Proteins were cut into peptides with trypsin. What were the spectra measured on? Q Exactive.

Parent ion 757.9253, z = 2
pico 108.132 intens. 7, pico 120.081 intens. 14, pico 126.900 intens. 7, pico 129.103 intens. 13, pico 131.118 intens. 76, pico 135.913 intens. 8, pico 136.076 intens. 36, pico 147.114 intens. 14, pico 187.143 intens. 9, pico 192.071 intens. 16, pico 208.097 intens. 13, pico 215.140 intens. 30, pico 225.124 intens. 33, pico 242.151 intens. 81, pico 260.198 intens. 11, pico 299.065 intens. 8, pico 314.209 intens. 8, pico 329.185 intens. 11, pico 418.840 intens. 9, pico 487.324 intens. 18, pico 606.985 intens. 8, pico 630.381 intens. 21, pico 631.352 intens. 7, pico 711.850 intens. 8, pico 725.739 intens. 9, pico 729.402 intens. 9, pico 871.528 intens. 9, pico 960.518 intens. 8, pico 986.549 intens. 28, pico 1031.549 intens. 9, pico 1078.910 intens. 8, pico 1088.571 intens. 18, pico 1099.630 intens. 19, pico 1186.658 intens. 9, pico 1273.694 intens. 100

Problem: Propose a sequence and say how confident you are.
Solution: LQSSIDLQE(+14.02)GGLLK - very likely, 90%

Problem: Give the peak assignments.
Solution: {"y1-18": 129.103, "y1": 147.114, "b2-17": 225.124, "b2": 242.151, "y2": 260.198, "b3": 329.185, "y5": 487.324, "y6": 630.381, "y8": 871.528, "y9": 986.549, "y10": 1099.630, "y11": 1186.658, "y12": 1273.694}

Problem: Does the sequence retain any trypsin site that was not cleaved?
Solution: The peptide contains none.